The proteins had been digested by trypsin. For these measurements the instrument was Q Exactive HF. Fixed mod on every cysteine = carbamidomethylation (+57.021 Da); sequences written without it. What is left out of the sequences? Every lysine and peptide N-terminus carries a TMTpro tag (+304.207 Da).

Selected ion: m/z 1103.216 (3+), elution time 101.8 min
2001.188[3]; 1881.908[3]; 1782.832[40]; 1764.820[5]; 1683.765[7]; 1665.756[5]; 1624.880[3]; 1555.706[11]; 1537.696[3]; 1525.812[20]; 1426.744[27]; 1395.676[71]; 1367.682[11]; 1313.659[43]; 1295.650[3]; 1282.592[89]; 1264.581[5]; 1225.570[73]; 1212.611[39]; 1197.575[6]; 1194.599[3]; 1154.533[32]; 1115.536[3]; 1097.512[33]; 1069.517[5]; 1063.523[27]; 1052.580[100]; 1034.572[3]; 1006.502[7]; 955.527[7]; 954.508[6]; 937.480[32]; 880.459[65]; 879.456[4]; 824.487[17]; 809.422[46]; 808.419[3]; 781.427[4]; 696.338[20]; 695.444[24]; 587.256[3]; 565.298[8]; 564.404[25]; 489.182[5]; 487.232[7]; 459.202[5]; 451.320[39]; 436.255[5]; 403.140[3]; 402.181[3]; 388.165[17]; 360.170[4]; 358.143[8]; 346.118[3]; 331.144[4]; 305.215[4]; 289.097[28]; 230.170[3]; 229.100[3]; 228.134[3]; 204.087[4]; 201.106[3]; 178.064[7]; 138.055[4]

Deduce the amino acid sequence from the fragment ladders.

A neutral mass of 3306.626 Da follows from the precursor at m/z 1103.216 with charge 3+.

Here is the y series, read from the C-terminus and starting from water plus a proton (19.018):
y1 451.320: +432.302 = K(+304.21)
y2 564.404: +113.084 = L/I
y3 695.444: +131.040 = M
y4 824.487: +129.043 = E
y5 955.527: +131.040 = M
y6 1052.580: +97.053 = P
y7 1212.611: +160.031 = C(+57.02)
y8 1313.659: +101.048 = T
y9 1426.744: +113.085 = L/I
y10 1525.812: +99.068 = V
y11 1624.880: +99.068 = V
From the end of the y ladder to the whole peptide (MH+): 1682.75 = an unread stretch

With a proton (1.007) as the starting point, the b ladder from the N-terminus reads:
b1 436.255: +435.248 = M with the terminal +304.21
b2 565.298: +129.043 = E
b3 696.338: +131.040 = M
b4 809.422: +113.084 = L/I
b5 880.459: +71.037 = A
b6 937.480: +57.021 = G
b7 1097.512: +160.032 = C(+57.02)
b8 1154.533: +57.021 = G
b9 1225.570: +71.037 = A
b10 1282.592: +57.022 = G
b11 1395.676: +113.084 = L/I
b12 1555.706: +160.030 = C(+57.02)
b13 1683.765: +128.059 = Q
b14 1782.832: +99.067 = V
b15 1881.908: +99.076 = V

This spectrum was matched to MEMLAGCGAGICQVVITCPMEMLK, which has a computed mass of 3306.630 Da. The mass differences alone cannot distinguish L from I.

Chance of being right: 99%
Fragment annotation: 201.106 [internal PM-28]; 228.134 [internal QV]; 229.100 [internal PM]; 289.097 [internal CQ]; 305.215 [whole tag]; 331.144 [internal GIC]; 346.118 [internal AGCG]; 358.143 [internal PME]; 388.165 [internal CQV]; 402.181 [internal ICQ]; 436.255 [b1]; 451.320 [y1]; 459.202 [internal GICQ]; 487.232 [internal CQVV]; 489.182 [internal PMEM]; 564.404 [y2]; 565.298 [b2]; 695.444 [y3]; 696.338 [b3]; 781.427 [a4]; 809.422 [b4]; 824.487 [y4]; 880.459 [b5]; 937.480 [b6]; 955.527 [y5]; 1034.572 [y6-18]; 1052.580 [y6]; 1069.517 [a7]; 1097.512 [b7]; 1154.533 [b8]; 1194.599 [y7-18]; 1197.575 [a9]; 1212.611 [y7]; 1225.570 [b9]; 1264.581 [b10-18]; 1282.592 [b10]; 1295.650 [y8-18]; 1313.659 [y8]; 1367.682 [a11]; 1395.676 [b11]; 1426.744 [y9]; 1525.812 [y10]; 1537.696 [b12-18]; 1555.706 [b12]; 1624.880 [y11]; 1665.756 [b13-18]; 1683.765 [b13]; 1764.820 [b14-18]; 1782.832 [b14]; 1881.908 [b15]